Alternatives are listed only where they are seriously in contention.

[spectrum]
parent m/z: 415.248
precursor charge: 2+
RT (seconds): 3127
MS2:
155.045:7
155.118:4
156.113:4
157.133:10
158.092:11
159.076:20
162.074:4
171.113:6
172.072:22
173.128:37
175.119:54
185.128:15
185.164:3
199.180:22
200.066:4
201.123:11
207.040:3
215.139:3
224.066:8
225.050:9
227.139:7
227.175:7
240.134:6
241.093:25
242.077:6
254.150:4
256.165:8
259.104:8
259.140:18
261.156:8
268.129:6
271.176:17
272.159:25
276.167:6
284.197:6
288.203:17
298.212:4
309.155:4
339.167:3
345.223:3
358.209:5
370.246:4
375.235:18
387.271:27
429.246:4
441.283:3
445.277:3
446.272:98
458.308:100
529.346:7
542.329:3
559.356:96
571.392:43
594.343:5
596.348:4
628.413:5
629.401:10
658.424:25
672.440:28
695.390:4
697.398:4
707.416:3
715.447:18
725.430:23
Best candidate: NGSIAVLR
Estimated probability: 99%
Competing matches: none found
Elemental formula: C35H64N12O11 | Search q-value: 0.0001 | From protein: Carbamoyl phosphate synthase large chain (carB, Q5LUX9) | Organism: Ruegeria pomeroyi | Neutral mass: 828.481 Da
Peak annotations: b2-17 = 155.045, y1-17 = 158.092, b2 = 172.072, y1 = 175.119, b3-18 = 241.093, b3-17 = 242.077, int. SIA-18 = 254.150, b3 = 259.104, y2-17 = 271.176, int. SIA = 272.159, int. IAV = 284.197, y2 = 288.203, y3-17 = 370.246, y3 = 387.271, y4-17 = 441.283, y4 = 458.308, y5 = 571.392, y6 = 658.424, y7 = 715.447

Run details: Organisms in this study: Alteromonas macleodii and Ruegeria pomeroyi DSS-3. Experimental condition: strain: DSS-3; material: cells; medium: glucose + acetate. Proteins were digested with trypsin. Note that the instrument was Orbitrap Fusion.